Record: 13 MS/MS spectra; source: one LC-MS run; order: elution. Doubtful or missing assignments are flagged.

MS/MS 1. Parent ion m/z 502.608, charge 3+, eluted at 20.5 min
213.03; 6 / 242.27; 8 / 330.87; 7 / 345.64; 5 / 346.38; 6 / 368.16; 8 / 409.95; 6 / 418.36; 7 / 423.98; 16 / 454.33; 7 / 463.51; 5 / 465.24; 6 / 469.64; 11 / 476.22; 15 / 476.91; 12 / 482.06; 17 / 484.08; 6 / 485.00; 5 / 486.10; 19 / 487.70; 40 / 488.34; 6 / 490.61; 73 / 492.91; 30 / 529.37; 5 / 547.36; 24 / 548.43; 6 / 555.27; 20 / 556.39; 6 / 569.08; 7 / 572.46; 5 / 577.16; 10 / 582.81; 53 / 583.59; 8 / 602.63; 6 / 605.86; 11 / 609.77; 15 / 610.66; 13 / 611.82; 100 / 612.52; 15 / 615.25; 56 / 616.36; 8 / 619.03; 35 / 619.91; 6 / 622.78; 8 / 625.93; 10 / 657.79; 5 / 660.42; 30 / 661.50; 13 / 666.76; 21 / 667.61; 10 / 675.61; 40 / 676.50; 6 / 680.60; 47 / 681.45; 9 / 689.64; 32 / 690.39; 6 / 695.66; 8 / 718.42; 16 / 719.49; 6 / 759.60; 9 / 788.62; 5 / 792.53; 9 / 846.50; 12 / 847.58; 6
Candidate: [Carbamidomethyl]-VIREYQIERDK
Est. probability: 70%
Fragment matches: {"418.36": "y3", "547.36": "y4", "660.42": "y5", "330.87": "y5^2", "476.22": "y7^2", "619.03": "y9^2", "675.61": "y10^2", "555.27": "b4", "718.42": "b5", "846.50": "b6", "423.98": "b6^2", "622.78": "b9^2", "680.60": "b10^2", "529.37": "y4-H2O", "242.27": "a2", "548.43": "y4 13C", "556.39": "b4 13C", "661.50": "y5 13C", "719.49": "b5 13C", "847.58": "b6 13C"}

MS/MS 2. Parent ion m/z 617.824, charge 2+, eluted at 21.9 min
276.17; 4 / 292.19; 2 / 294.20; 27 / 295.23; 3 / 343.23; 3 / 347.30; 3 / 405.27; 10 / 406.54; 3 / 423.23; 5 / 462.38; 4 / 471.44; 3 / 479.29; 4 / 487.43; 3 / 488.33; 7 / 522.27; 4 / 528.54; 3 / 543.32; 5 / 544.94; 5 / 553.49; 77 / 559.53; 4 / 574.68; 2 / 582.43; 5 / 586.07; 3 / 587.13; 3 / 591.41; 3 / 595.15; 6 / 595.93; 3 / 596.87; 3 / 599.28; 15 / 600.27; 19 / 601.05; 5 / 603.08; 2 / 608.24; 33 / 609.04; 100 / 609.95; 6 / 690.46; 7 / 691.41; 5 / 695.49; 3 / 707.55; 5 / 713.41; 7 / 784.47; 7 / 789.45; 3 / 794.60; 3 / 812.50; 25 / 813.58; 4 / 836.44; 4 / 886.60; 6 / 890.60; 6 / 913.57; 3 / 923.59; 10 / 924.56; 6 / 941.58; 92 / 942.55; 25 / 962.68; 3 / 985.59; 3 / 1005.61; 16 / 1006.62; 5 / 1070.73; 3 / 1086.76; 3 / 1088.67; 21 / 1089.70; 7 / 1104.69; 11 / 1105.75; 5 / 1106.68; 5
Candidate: Q[Deamidated]LREANVEFK
Est. probability: 90%
Modified residues: deamidation on Q1
Chemical formula: C54H87N15O18
Theoretical neutral mass: 1233.6354 Da
Backbone bonds with an ion: 6 of 9
Fragment matches: {"294.20": "y2", "423.23": "y3", "522.27": "y4", "836.44": "y7", "553.49": "y9^2", "599.28": "b5", "713.41": "b6", "812.50": "b7", "941.58": "b8", "276.17": "y2-H2O", "405.27": "y3-H2O", "690.46": "y6-NH3", "582.43": "b5-NH3", "923.59": "b8-H2O", "784.47": "a7", "1088.67": "b9 or y9-NH3", "609.04": "prec-H2O^2", "813.58": "b7 13C", "942.55": "b8 13C"}

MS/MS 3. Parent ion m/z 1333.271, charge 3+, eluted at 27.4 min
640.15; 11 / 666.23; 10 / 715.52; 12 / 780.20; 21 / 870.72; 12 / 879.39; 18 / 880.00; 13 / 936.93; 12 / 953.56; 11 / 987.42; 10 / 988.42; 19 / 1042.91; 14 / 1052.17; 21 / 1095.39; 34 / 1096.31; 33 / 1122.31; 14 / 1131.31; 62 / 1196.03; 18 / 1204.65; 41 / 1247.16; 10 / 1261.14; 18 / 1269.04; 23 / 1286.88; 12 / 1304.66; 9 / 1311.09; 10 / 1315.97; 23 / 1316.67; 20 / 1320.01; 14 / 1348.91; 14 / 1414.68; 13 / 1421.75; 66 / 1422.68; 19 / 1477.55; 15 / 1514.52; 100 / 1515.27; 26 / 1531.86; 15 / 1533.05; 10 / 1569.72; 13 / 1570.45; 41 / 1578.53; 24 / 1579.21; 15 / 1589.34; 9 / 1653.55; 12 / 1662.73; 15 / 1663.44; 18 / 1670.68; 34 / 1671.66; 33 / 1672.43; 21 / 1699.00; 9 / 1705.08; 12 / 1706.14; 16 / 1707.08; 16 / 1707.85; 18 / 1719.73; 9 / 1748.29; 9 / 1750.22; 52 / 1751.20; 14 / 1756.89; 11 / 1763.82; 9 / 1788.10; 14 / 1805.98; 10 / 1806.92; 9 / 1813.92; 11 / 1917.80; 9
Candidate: QNQQSAGQQGQFGTEFASETDAQQ[Deamidated]VRQQNQSAEQNK via the M+1 peak
Est. probability: 55%
Fragment matches: {"715.52": "y12^2", "879.39": "y15^2", "936.93": "y16^2", "987.42": "y17^2", "1052.17": "y18^2", "1131.31": "y20^2", "1204.65": "y21^2", "1269.04": "y22^2", "1320.01": "y23^2", "1421.75": "y25^2", "1514.52": "y27^2", "1578.53": "y28^2", "1670.68": "y30^2", "1706.14": "y31^2", "1750.22": "y32^2", "1813.92": "y33^2", "1705.08": "b31^2", "1719.73": "b16-NH3", "1095.39": "y19^2 or y29^3"}

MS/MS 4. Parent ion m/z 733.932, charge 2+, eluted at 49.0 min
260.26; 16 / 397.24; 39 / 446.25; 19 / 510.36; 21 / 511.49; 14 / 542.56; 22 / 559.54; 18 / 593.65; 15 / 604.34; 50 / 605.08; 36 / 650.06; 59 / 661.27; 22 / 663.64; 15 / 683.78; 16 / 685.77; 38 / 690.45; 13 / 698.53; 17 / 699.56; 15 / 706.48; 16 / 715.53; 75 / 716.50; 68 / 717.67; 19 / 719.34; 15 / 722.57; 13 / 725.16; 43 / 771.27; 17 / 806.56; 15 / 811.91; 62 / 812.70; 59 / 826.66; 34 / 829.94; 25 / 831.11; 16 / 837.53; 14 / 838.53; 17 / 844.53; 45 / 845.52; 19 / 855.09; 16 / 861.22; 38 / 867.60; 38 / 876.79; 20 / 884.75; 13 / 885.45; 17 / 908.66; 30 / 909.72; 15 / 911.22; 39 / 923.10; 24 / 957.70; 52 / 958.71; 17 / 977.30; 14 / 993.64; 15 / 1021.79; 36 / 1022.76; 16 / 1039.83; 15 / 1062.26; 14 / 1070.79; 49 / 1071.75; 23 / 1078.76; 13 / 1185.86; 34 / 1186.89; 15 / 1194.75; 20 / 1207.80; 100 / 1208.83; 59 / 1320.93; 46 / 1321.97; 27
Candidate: PAIDLLERIGEIK
Est. probability: 99%
Modified residues: none
Chemical formula: C66H115N17O20
Theoretical neutral mass: 1465.8504 Da
Backbone bonds with an ion: 12 of 12
Fragment matches: {"260.26": "y2", "446.25": "y4", "559.54": "y5", "715.53": "y6", "844.53": "y7", "957.70": "y8", "1070.79": "y9", "1185.86": "y10", "593.65": "y10^2", "650.06": "y11^2", "685.77": "y12^2", "397.24": "b4", "510.36": "b5", "908.66": "b8", "1021.79": "b9", "1078.76": "b10", "1207.80": "b11", "1320.93": "b12", "698.53": "y6-NH3", "725.16": "prec-H2O^2", "845.52": "y7 13C", "909.72": "b8 13C", "958.71": "y8 13C", "1022.76": "b9 13C", "1071.75": "y9 13C", "1186.89": "y10 13C", "1208.83": "b11 13C", "1321.97": "b12 13C"}

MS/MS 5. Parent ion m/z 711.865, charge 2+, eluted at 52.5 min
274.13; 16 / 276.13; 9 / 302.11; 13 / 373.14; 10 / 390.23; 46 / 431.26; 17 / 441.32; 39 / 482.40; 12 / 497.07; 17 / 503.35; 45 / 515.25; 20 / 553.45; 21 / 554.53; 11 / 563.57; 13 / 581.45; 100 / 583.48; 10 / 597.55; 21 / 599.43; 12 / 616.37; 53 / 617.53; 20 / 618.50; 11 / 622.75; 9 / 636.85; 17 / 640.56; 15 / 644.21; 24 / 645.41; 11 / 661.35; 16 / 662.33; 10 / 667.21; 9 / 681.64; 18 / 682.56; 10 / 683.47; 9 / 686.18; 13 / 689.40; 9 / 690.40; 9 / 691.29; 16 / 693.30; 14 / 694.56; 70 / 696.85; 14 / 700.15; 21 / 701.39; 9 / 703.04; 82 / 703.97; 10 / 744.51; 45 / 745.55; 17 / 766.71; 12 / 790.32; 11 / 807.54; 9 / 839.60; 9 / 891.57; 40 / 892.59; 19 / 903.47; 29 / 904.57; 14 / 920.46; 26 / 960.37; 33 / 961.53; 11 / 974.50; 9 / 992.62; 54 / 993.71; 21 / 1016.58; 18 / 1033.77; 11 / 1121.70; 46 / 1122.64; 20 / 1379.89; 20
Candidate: [Delta:H(2)C(2)]-QFETFQILNEK
Est. probability: 85%
Modified residues: an acetaldehyde adduct on the N-terminus
Theoretical neutral mass: 1421.7191 Da
Backbone bonds with an ion: 8 of 10
Fragment matches: {"276.13": "y2", "390.23": "y3", "503.35": "y4", "616.37": "y5", "744.51": "y6", "891.57": "y7", "992.62": "y8", "497.07": "y8^2", "1121.70": "y9", "302.11": "b2", "431.26": "b3", "807.54": "b6", "920.46": "b7", "599.43": "y5-NH3", "515.25": "b4-NH3", "661.35": "b5-H2O", "790.32": "b6-NH3", "903.47": "b7-NH3", "1016.58": "b8-NH3", "274.13": "a2", "703.04": "prec-H2O^2", "617.53": "y5 13C", "745.55": "y6 13C", "892.59": "y7 13C", "904.57": "b7-NH3 13C", "993.71": "y8 13C", "1122.64": "y9 13C"}

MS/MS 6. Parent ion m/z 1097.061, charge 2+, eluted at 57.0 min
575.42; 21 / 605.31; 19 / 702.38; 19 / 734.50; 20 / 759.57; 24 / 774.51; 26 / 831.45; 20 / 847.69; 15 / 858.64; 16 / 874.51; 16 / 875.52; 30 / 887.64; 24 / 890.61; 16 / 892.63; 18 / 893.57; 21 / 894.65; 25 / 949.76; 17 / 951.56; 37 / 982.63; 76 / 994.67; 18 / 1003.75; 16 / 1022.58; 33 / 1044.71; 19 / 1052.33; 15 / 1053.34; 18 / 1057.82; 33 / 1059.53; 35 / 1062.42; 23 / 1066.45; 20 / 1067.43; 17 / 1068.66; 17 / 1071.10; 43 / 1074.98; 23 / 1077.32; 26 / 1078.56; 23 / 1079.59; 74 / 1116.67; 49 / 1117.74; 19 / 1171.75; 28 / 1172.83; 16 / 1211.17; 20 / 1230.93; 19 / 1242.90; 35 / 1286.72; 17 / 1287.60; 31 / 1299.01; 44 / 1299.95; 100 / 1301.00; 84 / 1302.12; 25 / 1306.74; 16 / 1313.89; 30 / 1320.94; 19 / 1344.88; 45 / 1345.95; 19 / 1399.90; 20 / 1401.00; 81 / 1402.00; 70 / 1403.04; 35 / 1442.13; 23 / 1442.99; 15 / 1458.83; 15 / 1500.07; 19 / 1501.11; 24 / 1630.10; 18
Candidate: unknown

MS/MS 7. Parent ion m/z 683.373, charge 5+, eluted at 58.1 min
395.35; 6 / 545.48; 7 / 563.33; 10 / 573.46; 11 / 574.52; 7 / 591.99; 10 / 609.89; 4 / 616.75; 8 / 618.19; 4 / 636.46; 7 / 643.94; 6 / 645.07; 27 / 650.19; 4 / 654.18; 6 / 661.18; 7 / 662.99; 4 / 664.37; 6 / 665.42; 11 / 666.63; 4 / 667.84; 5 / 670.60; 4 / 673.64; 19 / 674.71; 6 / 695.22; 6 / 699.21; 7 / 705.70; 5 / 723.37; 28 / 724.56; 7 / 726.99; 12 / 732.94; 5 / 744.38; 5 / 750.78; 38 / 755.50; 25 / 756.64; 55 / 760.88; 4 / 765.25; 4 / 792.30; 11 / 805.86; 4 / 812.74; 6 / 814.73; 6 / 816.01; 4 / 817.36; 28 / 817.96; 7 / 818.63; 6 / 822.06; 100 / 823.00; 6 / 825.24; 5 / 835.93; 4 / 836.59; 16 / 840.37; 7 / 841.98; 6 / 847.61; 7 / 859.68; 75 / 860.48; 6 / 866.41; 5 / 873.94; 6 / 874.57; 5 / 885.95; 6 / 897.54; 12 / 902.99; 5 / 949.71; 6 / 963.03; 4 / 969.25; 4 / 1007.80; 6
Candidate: RAGEASLDELQRHYQLNLTAPVLLSQLFTK via the M+1 peak
Est. probability: 45%
Could also be: RAGEASLDELQ[Deamidated]RHYQLNLTAPVLLSQLFTK, probability 15%; RAGEASLDELQRHYQLN[Deamidated]LTAPVLLSQLFTK, probability 10%
The extra dalton could be deamidation or an isotope peak.
Fragment matches, taking the likeliest candidate: {"395.35": "y3", "636.46": "y5", "723.37": "y6", "836.59": "y7", "949.71": "y8", "573.46": "y10^2", "756.64": "b20^3", "822.06": "b22^3", "859.68": "b23^3", "897.54": "b24^3", "724.56": "y6 13C"}

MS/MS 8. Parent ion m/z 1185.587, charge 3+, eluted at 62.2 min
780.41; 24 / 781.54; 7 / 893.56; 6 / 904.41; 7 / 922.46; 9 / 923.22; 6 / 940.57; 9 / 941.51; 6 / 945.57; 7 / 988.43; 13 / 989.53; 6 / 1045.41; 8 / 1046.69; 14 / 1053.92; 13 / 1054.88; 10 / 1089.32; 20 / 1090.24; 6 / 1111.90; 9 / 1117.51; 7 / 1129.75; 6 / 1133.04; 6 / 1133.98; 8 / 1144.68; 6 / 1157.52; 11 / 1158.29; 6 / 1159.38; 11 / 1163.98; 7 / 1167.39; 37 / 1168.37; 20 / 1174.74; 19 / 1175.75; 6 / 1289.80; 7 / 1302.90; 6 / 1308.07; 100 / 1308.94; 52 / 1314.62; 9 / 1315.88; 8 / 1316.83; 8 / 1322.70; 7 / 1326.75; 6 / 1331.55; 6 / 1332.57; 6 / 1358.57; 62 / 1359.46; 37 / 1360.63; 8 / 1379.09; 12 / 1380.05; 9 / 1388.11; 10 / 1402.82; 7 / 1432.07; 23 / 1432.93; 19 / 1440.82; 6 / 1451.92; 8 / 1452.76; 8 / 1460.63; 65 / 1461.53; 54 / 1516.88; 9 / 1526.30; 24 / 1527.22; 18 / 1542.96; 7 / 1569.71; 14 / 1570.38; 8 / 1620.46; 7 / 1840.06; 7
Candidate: SIDTSMGFTPLAGVAMGTRSGN[Deamidated]IDPALIPYIMEK
Est. probability: 70%
Fragment matches: {"780.41": "y6", "893.56": "y7", "1174.74": "y10", "1289.80": "y11", "1402.82": "y12", "1053.92": "y19^2", "1089.32": "y20^2", "1167.39": "y22^2", "1308.07": "y25^2", "1358.57": "y26^2", "1432.07": "y27^2", "1460.63": "y28^2", "1526.30": "y29^2", "1569.71": "y30^2", "1620.46": "y31^2", "940.57": "b9", "1331.55": "b27^2", "1388.11": "b28^2", "1157.52": "y10-NH3", "1451.92": "y28-H2O^2", "922.46": "b9-H2O", "1322.70": "b27-H2O^2", "1379.09": "b28-H2O^2", "988.43": "y18^2 or y8-H2O", "781.54": "y6 13C", "941.51": "b9 13C", "1175.75": "y10 13C"}

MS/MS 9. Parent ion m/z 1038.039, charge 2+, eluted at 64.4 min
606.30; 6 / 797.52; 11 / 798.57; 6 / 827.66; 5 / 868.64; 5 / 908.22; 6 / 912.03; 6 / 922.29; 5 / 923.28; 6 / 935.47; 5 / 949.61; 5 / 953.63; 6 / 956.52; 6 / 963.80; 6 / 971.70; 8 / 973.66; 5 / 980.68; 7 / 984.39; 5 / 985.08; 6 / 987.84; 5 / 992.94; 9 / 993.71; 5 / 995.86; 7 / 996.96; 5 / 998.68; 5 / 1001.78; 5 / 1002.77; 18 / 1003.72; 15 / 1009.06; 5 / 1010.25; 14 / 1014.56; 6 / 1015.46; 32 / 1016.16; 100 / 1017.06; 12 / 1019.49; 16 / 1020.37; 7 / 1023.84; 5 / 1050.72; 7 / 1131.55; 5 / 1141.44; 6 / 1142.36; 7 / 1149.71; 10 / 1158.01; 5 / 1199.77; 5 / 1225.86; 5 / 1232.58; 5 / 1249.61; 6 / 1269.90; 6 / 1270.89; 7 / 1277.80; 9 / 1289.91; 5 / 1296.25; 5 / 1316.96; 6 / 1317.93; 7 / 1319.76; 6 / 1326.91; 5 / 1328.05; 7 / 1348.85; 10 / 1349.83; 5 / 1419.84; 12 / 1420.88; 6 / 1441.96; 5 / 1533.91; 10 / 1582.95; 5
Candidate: EAQLN[Deamidated]VAAQVSEEVLQFAK
Est. probability: 35%
Could also be: EAQ[Deamidated]LNVAAQVSEEVLQFAK, probability 25%; EAQLNVAAQ[Deamidated]VSEEVLQFAK, probability 5%
Same sequence; the site is what is uncertain.
Fragment matches, taking the likeliest candidate: {"1050.72": "y9", "1149.71": "y10", "1277.80": "y11", "1348.85": "y12", "1419.84": "y13", "973.66": "y18^2", "1582.95": "b15", "1349.83": "y12 13C", "1420.88": "y13 13C"}

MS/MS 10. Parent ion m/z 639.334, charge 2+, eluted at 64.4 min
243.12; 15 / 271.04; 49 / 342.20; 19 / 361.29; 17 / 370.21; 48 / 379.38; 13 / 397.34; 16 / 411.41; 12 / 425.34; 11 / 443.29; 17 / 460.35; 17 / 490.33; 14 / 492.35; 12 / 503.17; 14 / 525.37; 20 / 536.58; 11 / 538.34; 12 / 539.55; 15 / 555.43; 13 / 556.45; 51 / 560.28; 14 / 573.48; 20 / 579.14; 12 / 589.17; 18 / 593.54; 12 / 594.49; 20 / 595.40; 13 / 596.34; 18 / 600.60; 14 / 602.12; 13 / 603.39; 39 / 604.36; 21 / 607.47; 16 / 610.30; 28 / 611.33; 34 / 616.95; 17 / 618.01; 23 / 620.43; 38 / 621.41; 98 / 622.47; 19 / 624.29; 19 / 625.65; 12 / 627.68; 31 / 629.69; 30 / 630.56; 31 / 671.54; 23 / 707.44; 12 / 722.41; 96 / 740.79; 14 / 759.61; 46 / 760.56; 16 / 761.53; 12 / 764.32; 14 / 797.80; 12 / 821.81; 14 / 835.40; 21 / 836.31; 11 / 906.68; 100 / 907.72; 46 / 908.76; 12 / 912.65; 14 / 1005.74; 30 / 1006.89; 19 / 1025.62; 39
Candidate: ALEEIDAGLLSF
Est. probability: 98%
Modified residues: none
Chemical formula: C58H92N12O20
Theoretical neutral mass: 1276.6551 Da
Backbone bonds with an ion: 5 of 11
Cleavage: one end was not made by the enzyme
Fragment matches: {"607.47": "y6", "722.41": "y7", "835.40": "y8", "443.29": "b4", "556.45": "b5", "671.54": "b6", "912.65": "b9", "1025.62": "b10", "425.34": "b4-H2O", "538.34": "b5-H2O", "630.56": "prec-H2O^2", "836.31": "y8 13C"}

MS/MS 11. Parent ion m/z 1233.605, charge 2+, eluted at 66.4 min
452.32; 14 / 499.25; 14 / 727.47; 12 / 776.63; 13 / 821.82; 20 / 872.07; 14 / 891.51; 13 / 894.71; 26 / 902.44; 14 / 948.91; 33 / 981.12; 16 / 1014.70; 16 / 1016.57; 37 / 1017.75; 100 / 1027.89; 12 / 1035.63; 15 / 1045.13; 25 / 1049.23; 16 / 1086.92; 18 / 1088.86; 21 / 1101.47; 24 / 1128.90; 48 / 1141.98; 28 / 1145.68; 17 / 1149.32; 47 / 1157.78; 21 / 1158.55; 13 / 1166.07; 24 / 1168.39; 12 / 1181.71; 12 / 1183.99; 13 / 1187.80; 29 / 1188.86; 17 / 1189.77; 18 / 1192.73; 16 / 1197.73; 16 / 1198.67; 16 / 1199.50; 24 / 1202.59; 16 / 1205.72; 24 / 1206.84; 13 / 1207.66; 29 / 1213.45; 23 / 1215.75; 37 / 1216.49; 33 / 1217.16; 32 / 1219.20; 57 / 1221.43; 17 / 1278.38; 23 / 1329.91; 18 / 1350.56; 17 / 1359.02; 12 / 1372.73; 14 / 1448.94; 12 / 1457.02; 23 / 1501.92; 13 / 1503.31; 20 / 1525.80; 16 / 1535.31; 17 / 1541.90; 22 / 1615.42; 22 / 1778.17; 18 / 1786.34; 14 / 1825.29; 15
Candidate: RIEIFNEYGPTEATVGC[Carbamidomethyl]MIHK via the M+1 peak
Est. probability: 50%
Fragment matches: {"1016.57": "y9", "1145.68": "y10", "902.44": "b7", "727.47": "y6-H2O", "1202.59": "b10-NH3"}

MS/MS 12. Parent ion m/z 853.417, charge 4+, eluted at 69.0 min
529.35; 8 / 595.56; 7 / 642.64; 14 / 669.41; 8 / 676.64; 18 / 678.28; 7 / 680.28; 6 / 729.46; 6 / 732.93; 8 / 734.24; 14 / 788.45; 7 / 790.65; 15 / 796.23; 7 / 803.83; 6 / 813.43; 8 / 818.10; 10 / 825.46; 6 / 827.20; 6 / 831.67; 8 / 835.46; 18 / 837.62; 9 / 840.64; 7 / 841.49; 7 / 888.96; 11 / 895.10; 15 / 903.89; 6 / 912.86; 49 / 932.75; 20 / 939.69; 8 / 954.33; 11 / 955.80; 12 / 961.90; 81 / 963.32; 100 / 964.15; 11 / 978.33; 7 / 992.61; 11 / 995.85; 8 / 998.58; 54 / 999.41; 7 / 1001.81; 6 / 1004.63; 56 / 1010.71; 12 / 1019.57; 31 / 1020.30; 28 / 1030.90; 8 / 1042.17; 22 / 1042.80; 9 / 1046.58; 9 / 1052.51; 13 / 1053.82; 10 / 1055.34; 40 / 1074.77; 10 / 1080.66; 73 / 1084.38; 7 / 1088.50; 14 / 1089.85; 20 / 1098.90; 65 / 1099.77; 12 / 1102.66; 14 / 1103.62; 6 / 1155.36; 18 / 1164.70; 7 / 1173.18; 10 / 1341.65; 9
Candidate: ATDLQSIQDEISALTDEIDGISN[Deamidated]RTEFN[Deamidated]GKK
Est. probability: 65%
Could also be: ATDLQSIQ[Deamidated]DEISALTDEIDGISNRTEFN[Deamidated]GKK, probability 15%; ATDLQSIQDEISALTDEIDGISNR[Deamidated]TEFN[Deamidated]GKK, probability 5%
Same sequence; the site is what is uncertain.
Fragment matches, taking the likeliest candidate: {"912.86": "y16^2", "963.32": "y17^2", "1020.30": "y18^2", "1055.34": "y19^2", "1098.90": "y20^2", "1341.65": "y24^2", "895.10": "y24^3", "932.75": "y25^3", "961.90": "y26^3", "1004.63": "y27^3", "1042.17": "y28^3", "1080.66": "y29^3", "529.35": "b5", "729.46": "b7", "1164.70": "y10-H2O", "903.89": "y16-H2O^2"}

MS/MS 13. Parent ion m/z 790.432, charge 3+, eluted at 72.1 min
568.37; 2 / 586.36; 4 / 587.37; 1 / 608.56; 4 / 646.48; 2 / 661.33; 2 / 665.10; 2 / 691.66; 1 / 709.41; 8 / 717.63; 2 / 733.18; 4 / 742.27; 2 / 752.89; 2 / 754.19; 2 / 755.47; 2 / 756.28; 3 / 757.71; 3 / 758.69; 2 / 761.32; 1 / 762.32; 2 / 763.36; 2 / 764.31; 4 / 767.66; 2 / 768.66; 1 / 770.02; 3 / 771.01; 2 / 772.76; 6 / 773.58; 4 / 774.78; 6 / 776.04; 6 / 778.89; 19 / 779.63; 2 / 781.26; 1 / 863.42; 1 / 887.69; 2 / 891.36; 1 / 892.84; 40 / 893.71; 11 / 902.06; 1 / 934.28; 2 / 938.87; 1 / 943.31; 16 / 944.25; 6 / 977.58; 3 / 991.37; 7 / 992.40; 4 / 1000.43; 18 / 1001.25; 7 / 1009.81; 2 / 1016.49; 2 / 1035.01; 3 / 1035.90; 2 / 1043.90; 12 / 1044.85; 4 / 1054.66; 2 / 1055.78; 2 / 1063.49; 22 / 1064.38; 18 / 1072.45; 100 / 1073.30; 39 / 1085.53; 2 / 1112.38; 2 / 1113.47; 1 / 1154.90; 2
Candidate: [Delta:H(2)C(2)]-SLGSNTPINMIRATLQGLSELK
Est. probability: 80%
Fragment matches: {"887.69": "y8", "608.56": "y11^2", "892.84": "y16^2", "943.31": "y17^2", "1000.43": "y18^2", "1043.90": "y19^2", "1072.45": "y20^2", "586.36": "b6", "568.37": "b6-H2O", "709.41": "y20-H2O^3 or y20-NH3^3", "778.89": "y14-NH3^2 or y14-H2O^2", "1063.49": "y20-H2O^2 or y20-NH3^2", "587.37": "b6 13C"}

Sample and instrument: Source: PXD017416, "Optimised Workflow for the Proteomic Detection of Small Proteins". Origin (species): Bacillus subtilis subsp. subtilis str. 168. Cells sonicated; optional small-protein enrichment on 8.5 nm pore styrene-divinylbenzene resin; TCEP/iodoacetamide; digestion with trypsin, Lys-C or Arg-C (RapiGest in main experiment); C18 tips; nanoLC C18 20 cm; top20 CID on Orbitrap Elite or top10 HCD on Q Exactive. Sample conditions: strain: 168 trp+; material: cells (intracellular proteins); extract: Lys-C digest; method: LTQ Orbitrap Elite, CID. Digested with trypsin. Precursors were fragmented using CID. Fragment m/z values are accurate only to about 0.5.